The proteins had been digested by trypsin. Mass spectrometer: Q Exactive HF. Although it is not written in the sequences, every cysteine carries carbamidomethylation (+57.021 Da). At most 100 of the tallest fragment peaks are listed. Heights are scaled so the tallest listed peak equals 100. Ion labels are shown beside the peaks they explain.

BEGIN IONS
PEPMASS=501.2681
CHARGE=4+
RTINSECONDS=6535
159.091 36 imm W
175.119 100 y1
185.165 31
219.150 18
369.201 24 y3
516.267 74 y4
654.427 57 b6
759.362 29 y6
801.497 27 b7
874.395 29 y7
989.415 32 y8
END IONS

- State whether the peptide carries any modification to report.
  The answer is no.

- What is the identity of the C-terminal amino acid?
  Arginine (R)

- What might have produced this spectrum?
  KLGIELFVLDDGWFGHR
Probability correct: 99%

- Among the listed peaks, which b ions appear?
  b6 and b7.